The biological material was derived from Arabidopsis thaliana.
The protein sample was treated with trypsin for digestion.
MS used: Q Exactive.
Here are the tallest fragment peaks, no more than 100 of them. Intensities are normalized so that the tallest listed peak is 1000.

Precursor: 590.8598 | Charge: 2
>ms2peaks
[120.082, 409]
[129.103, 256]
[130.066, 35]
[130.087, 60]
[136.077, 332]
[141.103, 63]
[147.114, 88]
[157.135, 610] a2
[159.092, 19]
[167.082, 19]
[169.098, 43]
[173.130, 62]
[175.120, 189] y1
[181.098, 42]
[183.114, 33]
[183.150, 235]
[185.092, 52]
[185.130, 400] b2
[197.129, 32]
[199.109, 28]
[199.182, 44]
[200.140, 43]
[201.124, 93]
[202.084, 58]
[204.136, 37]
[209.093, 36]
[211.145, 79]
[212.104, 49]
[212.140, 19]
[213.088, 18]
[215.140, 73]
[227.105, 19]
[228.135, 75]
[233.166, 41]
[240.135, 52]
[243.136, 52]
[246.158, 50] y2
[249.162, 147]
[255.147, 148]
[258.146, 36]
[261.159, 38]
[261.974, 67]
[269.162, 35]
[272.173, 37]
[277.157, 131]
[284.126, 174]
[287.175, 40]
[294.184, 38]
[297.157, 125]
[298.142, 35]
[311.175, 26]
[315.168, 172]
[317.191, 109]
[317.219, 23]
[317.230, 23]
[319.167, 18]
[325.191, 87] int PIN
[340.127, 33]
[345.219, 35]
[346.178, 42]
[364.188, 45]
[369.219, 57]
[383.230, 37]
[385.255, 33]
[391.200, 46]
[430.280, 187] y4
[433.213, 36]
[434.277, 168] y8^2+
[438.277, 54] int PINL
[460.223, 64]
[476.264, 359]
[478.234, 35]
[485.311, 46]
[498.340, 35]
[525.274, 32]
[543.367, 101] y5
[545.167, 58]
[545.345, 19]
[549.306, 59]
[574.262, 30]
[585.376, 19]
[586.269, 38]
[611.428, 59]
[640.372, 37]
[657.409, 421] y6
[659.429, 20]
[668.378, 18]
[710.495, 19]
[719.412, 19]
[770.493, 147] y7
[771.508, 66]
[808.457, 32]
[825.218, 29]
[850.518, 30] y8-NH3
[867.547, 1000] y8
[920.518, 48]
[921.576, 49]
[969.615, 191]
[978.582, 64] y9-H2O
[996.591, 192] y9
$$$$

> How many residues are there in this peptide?
Peptide length = 11 residues.

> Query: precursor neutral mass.
The expression (m/z − 1.00728) × 2 evaluates to 1179.705 Da.

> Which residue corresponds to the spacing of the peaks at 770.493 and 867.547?
It works out to 97.054, which fits proline (P) (residue mass 97.053).

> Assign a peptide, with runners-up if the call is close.
ALEPINLLAAR, probability 99%

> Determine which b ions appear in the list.
b2.